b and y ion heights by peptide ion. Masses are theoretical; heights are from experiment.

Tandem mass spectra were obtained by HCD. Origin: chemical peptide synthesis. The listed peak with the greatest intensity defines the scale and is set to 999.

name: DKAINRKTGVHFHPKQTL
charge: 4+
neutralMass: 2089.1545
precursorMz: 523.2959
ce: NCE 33
data:
- mz: 752.910
  abundance: 233
  ann: "b13++"
- mz: 723.415
  abundance: 50
  ann: "y6"
- mz: 684.381
  abundance: 247
  ann: "b12++"
- mz: 653.694
  abundance: 162
  ann: "b17+++"
- mz: 620.011
  abundance: 181
  ann: "b16+++"
- mz: 616.352
  abundance: 999
  ann: "y16+++"
- mz: 610.847
  abundance: 270
  ann: "b11++"
- mz: 592.672
  abundance: 269
  ann: "y15+++"
- mz: 586.356
  abundance: 445
  ann: "y5"
- mz: 577.325
  abundance: 185
  ann: "b15+++"
- mz: 554.978
  abundance: 73
  ann: "y14+++"
- mz: 542.317
  abundance: 39
  ann: "b10++"
- mz: 504.275
  abundance: 81
  ann: "y8++"
- mz: 502.276
  abundance: 244
  ann: "b13+++"
- mz: 464.272
  abundance: 35
  ann: "b8++"
- mz: 456.590
  abundance: 55
  ann: "b12+++"
- mz: 435.745
  abundance: 45
  ann: "y7++"
- mz: 428.250
  abundance: 39
  ann: "b4"
- mz: 407.567
  abundance: 33
  ann: "b11+++"
- mz: 362.211
  abundance: 104
  ann: "y6++"
- mz: 361.208
  abundance: 67
  ann: "y3"
- mz: 315.166
  abundance: 111
  ann: "b3"
- mz: 293.682
  abundance: 24
  ann: "y5++"
- mz: 244.129
  abundance: 197
  ann: "b2"
- mz: 233.150
  abundance: 372
  ann: "y2"
- mz: 132.102
  abundance: 360
  ann: "y1"

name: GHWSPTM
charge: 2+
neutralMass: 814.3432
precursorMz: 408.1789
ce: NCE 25
data:
- mz: 666.299
  abundance: 259
  ann: "b6"
- mz: 565.252
  abundance: 100
  ann: "b5"
- mz: 468.199
  abundance: 777
  ann: "b4"
- mz: 381.167
  abundance: 375
  ann: "b3"
- mz: 348.159
  abundance: 43
  ann: "y3"
- mz: 333.653
  abundance: 81
  ann: "b6++"
- mz: 283.130
  abundance: 107
  ann: "b5++"
- mz: 251.106
  abundance: 128
  ann: "y2"
- mz: 195.088
  abundance: 452
  ann: "b2"
- mz: 150.058
  abundance: 999
  ann: "y1"

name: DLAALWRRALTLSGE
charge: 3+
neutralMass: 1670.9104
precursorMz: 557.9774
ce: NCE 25
data:
- mz: 762.936
  abundance: 874
  ann: "b14++"
- mz: 734.425
  abundance: 955
  ann: "b13++"
- mz: 722.407
  abundance: 999
  ann: "y13++"
- mz: 690.909
  abundance: 465
  ann: "b12++"
- mz: 686.888
  abundance: 219
  ann: "y12++"
- mz: 651.370
  abundance: 45
  ann: "y11++"
- mz: 634.367
  abundance: 84
  ann: "b11++"
- mz: 594.828
  abundance: 22
  ann: "y10++"
- mz: 583.843
  abundance: 24
  ann: "b10++"
- mz: 506.246
  abundance: 15
  ann: "y5"
- mz: 484.277
  abundance: 27
  ann: "b5"
- mz: 371.193
  abundance: 14
  ann: "b4"
- mz: 300.155
  abundance: 41
  ann: "b3"
- mz: 292.114
  abundance: 83
  ann: "y3"
- mz: 229.118
  abundance: 151
  ann: "b2"
- mz: 205.082
  abundance: 304
  ann: "y2"
- mz: 148.060
  abundance: 285
  ann: "y1"

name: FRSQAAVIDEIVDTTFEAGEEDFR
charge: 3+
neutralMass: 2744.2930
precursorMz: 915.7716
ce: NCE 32
data:
- mz: 1545.791
  abundance: 56
  ann: "b14"
- mz: 1515.660
  abundance: 298
  ann: "y13"
- mz: 1444.743
  abundance: 163
  ann: "b13"
- mz: 1416.591
  abundance: 437
  ann: "y12"
- mz: 1329.716
  abundance: 215
  ann: "b12"
- mz: 1301.564
  abundance: 259
  ann: "y11"
- mz: 1230.648
  abundance: 483
  ann: "b11"
- mz: 1200.517
  abundance: 330
  ann: "y10"
- mz: 1117.564
  abundance: 999
  ann: "b10"
- mz: 1099.469
  abundance: 802
  ann: "y9"
- mz: 988.521
  abundance: 414
  ann: "b9"
- mz: 952.401
  abundance: 652
  ann: "y8"
- mz: 873.494
  abundance: 320
  ann: "b8"
- mz: 823.358
  abundance: 851
  ann: "y7"
- mz: 773.399
  abundance: 54
  ann: "b14++"
- mz: 760.410
  abundance: 571
  ann: "b7"
- mz: 752.321
  abundance: 882
  ann: "y6"
- mz: 722.875
  abundance: 68
  ann: "b13++"
- mz: 695.299
  abundance: 131
  ann: "y5"
- mz: 665.362
  abundance: 48
  ann: "b12++"
- mz: 661.342
  abundance: 302
  ann: "b6"
- mz: 615.828
  abundance: 142
  ann: "b11++"
- mz: 566.257
  abundance: 187
  ann: "y4"
- mz: 559.285
  abundance: 283
  ann: "b10++"
- mz: 494.764
  abundance: 169
  ann: "b9++"
- mz: 437.214
  abundance: 149
  ann: "y3"
- mz: 380.709
  abundance: 97
  ann: "b7++"
- mz: 322.187
  abundance: 969
  ann: "y2"
- mz: 175.119
  abundance: 193
  ann: "y1"

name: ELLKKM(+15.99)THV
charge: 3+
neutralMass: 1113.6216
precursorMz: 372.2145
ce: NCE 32
data:
- mz: 759.418
  abundance: 307
  ann: "y6"
- mz: 631.323
  abundance: 990
  ann: "y5"
- mz: 503.228
  abundance: 443
  ann: "y4"
- mz: 499.279
  abundance: 73
  ann: "b8++"
- mz: 436.755
  abundance: 836
  ann: "y7++"
- mz: 380.213
  abundance: 999
  ann: "y6++"
- mz: 356.193
  abundance: 546
  ann: "y3"
- mz: 316.165
  abundance: 208
  ann: "y5++"
- mz: 255.145
  abundance: 970
  ann: "y2"
- mz: 243.134
  abundance: 83
  ann: "b2"
- mz: 118.086
  abundance: 839
  ann: "y1"

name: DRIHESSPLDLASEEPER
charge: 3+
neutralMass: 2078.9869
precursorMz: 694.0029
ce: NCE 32
data:
- mz: 1263.633
  abundance: 8
  ann: "b11"
- mz: 1255.616
  abundance: 35
  ann: "y11"
- mz: 1158.564
  abundance: 41
  ann: "y10"
- mz: 1150.549
  abundance: 148
  ann: "b10"
- mz: 1045.480
  abundance: 205
  ann: "y9"
- mz: 1035.522
  abundance: 35
  ann: "b9"
- mz: 930.453
  abundance: 159
  ann: "y8"
- mz: 922.438
  abundance: 6
  ann: "b8"
- mz: 840.397
  abundance: 7
  ann: "b15++"
- mz: 825.385
  abundance: 254
  ann: "b7"
- mz: 817.369
  abundance: 500
  ann: "y7"
- mz: 746.332
  abundance: 576
  ann: "y6"
- mz: 738.353
  abundance: 58
  ann: "b6"
- mz: 711.355
  abundance: 17
  ann: "b13++"
- mz: 667.839
  abundance: 67
  ann: "b12++"
- mz: 659.299
  abundance: 150
  ann: "y5"
- mz: 651.321
  abundance: 80
  ann: "b5"
- mz: 632.320
  abundance: 187
  ann: "b11++"
- mz: 628.312
  abundance: 47
  ann: "y11++"
- mz: 575.778
  abundance: 999
  ann: "b10++"
- mz: 530.257
  abundance: 158
  ann: "y4"
- mz: 522.278
  abundance: 107
  ann: "b4"
- mz: 518.265
  abundance: 98
  ann: "b9++"
- mz: 461.723
  abundance: 91
  ann: "b8++"
- mz: 413.196
  abundance: 144
  ann: "b7++"
- mz: 401.214
  abundance: 222
  ann: "y3"
- mz: 385.219
  abundance: 6
  ann: "b3"
- mz: 373.669
  abundance: 5
  ann: "y6++"
- mz: 369.680
  abundance: 46
  ann: "b6++"
- mz: 326.164
  abundance: 265
  ann: "b5++"
- mz: 272.135
  abundance: 16
  ann: "b2"
- mz: 261.643
  abundance: 17
  ann: "b4++"
- mz: 175.119
  abundance: 85
  ann: "y1"